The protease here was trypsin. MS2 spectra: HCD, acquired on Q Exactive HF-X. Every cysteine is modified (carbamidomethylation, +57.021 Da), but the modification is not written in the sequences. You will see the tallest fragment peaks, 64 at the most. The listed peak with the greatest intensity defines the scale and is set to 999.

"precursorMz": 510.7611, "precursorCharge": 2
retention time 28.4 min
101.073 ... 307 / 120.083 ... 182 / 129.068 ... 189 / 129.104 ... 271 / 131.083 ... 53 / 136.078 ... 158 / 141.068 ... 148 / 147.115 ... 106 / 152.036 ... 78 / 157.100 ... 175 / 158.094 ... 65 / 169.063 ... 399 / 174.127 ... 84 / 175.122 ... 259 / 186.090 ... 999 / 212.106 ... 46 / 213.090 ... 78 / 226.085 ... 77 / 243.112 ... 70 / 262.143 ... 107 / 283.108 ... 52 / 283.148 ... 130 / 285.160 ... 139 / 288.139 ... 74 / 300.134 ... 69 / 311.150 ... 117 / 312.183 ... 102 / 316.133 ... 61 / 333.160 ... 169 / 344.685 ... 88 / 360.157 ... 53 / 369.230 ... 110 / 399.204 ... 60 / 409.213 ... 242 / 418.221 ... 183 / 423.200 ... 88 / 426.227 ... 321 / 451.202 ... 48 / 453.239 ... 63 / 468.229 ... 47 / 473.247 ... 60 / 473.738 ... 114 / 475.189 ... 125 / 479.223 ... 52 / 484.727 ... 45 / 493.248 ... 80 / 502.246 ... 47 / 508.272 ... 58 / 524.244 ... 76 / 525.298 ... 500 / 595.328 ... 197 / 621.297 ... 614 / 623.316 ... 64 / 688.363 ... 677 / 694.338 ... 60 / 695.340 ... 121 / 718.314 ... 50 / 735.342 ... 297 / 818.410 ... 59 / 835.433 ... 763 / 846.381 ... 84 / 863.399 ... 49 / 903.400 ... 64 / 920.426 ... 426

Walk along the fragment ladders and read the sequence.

In neutral form, the 2+ precursor at m/z 510.7611 has a mass of 1019.508 Da.

From the C-terminus, the y series, with water plus one proton (19.018) as its origin:
y1 175.122: +156.104 = R
y2 312.183: +137.061 = H
y3 426.227: +114.044 = N
y4 525.298: +99.071 = V
y5 688.363: +163.065 = Y
y6 835.433: +147.070 = F
Last y -> MH+ (whole peptide): 185.08 = a gap (could be A + N, or G + Q, in either order)

b series (read from the N-terminus; start 1.007, a proton):
b2 186.090: +185.083 = a gap (could be A + N, or G + Q, in either order)
b3 333.160: +147.070 = F

Reading, N- to C-terminus: <gap 185.083>FYVNHR (unresolved stretches are given as masses).

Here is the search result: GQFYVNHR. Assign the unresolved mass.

- GQ: calculated 185.080, observed 185.083
The whole peptide comes to 1019.494 Da, against 1019.508 measured.

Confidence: 99%
Peak labels:
101.073	imm Q
120.083	imm F
136.078	imm Y
158.094	a2
169.063	b2-NH3
175.122	y1
186.090	b2
312.183	y2
316.133	b3-NH3
333.160	b3
344.685	y5 2+
418.221	y6 2+
426.227	y3
473.738	y7-NH3 2+
502.246	precursor-NH3 2+
508.272	y4-NH3
525.298	y4
688.363	y5
818.410	y6-NH3
835.433	y6